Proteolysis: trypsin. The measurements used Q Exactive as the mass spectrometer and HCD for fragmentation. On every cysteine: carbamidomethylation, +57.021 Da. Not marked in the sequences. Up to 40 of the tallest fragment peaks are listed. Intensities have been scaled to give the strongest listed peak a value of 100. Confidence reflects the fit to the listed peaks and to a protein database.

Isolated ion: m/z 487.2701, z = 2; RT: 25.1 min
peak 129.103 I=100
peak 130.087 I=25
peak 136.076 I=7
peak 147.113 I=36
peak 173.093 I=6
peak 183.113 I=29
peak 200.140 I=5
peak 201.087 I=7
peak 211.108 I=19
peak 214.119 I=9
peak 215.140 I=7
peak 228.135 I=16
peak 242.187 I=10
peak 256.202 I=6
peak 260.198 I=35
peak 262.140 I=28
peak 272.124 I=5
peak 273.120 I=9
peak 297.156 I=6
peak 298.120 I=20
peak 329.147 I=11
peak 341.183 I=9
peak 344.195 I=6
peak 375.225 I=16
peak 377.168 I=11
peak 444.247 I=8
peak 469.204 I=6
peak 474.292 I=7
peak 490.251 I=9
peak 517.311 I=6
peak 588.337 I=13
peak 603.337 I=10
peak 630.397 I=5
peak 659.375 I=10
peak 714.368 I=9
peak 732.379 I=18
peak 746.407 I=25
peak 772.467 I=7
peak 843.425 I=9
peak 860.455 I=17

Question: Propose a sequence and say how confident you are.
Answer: LNSANVDIK (99%)

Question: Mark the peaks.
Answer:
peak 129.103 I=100 [y1-H2O]
peak 130.087 I=25 [y1-NH3]
peak 136.076 I=7 [unassigned]
peak 147.113 I=36 [y1]
peak 173.093 I=6 [unassigned]
peak 183.113 I=29 [unassigned]
peak 200.140 I=5 [a2]
peak 201.087 I=7 [unassigned]
peak 211.108 I=19 [b2-NH3]
peak 214.119 I=9 [int. NV]
peak 215.140 I=7 [unassigned]
peak 228.135 I=16 [b2]
peak 242.187 I=10 [y2-H2O]
peak 256.202 I=6 [unassigned]
peak 260.198 I=35 [y2]
peak 262.140 I=28 [unassigned]
peak 272.124 I=5 [unassigned]
peak 273.120 I=9 [int. NSA]
peak 297.156 I=6 [b3-H2O]
peak 298.120 I=20 [unassigned]
peak 329.147 I=11 [int. NVD]
peak 341.183 I=9 [unassigned]
peak 344.195 I=6 [unassigned]
peak 375.225 I=16 [y3]
peak 377.168 I=11 [unassigned]
peak 444.247 I=8 [unassigned]
peak 469.204 I=6 [unassigned]
peak 474.292 I=7 [y4]
peak 490.251 I=9 [unassigned]
peak 517.311 I=6 [unassigned]
peak 588.337 I=13 [y5]
peak 603.337 I=10 [unassigned]
peak 630.397 I=5 [unassigned]
peak 659.375 I=10 [y6]
peak 714.368 I=9 [unassigned]
peak 732.379 I=18 [unassigned]
peak 746.407 I=25 [y7]
peak 772.467 I=7 [unassigned]
peak 843.425 I=9 [y8-NH3]
peak 860.455 I=17 [y8]

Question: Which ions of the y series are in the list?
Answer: y1, y2, y3, y4, y5, y6, y7 and y8.

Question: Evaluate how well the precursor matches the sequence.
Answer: Calculation gives m/z 487.2693, hence an error of +1.7 ppm.

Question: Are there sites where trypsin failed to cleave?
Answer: Zero missed sites.